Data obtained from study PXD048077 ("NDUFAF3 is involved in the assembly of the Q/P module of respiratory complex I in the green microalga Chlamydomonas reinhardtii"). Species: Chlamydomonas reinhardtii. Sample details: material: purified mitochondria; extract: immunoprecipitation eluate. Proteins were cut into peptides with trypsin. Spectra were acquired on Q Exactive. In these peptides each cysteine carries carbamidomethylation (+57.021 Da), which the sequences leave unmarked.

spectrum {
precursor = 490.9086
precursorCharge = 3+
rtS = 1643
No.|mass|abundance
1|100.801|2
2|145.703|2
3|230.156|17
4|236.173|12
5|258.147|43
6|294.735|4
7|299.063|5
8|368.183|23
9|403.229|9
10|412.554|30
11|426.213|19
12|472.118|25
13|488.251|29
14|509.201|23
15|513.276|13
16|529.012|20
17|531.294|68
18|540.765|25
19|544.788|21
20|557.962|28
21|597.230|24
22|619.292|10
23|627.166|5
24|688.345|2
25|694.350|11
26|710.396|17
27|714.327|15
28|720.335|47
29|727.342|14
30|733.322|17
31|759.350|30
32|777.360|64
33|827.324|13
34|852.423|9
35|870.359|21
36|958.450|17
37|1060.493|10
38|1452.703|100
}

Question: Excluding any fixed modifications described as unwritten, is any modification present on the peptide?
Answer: No, there is none to report.

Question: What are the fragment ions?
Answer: 403.229 -> y3+, 488.251 -> b4+, 513.276 -> y4-H2O+, 531.294 -> y4+, 540.765 -> y9++, 619.292 -> b5+, 694.350 -> y5+, 720.335 -> b6+, 759.350 -> b7-H2O+, 777.360 -> b7+, 852.423 -> y7+

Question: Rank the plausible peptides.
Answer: KDFPMTGYQEVR
Confidence: firm

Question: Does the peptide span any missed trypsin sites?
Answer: It contains 1, located after K1.

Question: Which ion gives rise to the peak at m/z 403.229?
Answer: m/z 403.229 = y3+; the last 3 residues (EVR), charge 1+.

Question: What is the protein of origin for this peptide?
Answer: NADH:ubiquinone oxidoreductase 30kDa subunit domain-containing protein (CHLRE_07g327400v5, A8IHL3), residues 238 to 249 (other genes whose proteins hold it: 1).